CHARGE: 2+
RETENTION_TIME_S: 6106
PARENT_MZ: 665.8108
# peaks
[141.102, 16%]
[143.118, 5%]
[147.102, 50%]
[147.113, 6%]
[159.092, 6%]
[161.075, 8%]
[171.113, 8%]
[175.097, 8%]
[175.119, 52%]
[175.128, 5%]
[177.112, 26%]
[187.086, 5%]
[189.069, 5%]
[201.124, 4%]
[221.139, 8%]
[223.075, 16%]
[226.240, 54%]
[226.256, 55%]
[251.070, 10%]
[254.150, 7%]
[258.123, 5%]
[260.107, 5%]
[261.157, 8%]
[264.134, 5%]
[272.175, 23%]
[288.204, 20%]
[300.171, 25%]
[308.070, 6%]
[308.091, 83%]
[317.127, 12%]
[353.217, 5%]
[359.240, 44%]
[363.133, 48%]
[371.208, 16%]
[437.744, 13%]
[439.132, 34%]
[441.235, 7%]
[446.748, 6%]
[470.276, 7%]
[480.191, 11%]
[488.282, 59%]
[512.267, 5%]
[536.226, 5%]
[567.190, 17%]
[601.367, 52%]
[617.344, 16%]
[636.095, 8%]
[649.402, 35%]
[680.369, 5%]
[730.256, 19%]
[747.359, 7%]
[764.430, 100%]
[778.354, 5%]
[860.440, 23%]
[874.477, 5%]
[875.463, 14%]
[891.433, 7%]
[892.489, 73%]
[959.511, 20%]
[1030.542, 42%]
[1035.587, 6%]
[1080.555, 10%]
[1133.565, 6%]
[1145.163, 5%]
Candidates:
1) C(triox)VGMQYLEAIR (very likely)
Modified residues: trioxidation on C1 | Formula: C55H91N15O19S2 | Calculated monoisotopic mass: 1329.6057 Da | Precursor mass error: +1.0 ppm | Matched intensity: 53% | Precursor neutral mass: 1329.607 Da | Residues whose order the peaks leave open: C1-V2
Annotation: 161.075 [int. GM-CO], 175.119 [y1], 189.069 [int. GM], 223.075 [a2], 251.070 [b2], 260.107 [int. MQ], 288.204 [y2], 308.091 [b3], 317.127 [int. GMQ], 359.240 [y3], 437.744 [y7-H2O^2+], 439.132 [b4], 446.748 [y7^2+], 470.276 [y4-H2O], 480.191 [int. GMQY], 488.282 [y4], 512.267 [y8^2+], 567.190 [b5], 601.367 [y5], 730.256 [b6], 764.430 [y6], 874.477 [y7-H2O], 875.463 [y7-NH3], 892.489 [y7], 1080.555 [y9]

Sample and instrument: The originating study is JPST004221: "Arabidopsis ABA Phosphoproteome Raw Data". The sample material stems from Arabidopsis thaliana. Experimental condition: strain: Col-0; genotype: wild type; material: root; treatment: abscisic acid (ABA); dose: 50 µM; time: 0 min; extract: phosphopeptide enrichment (HAMMOC). The proteins were cleaved with trypsin. The instrument in this experiment was Q Exactive; ions were fragmented by HCD.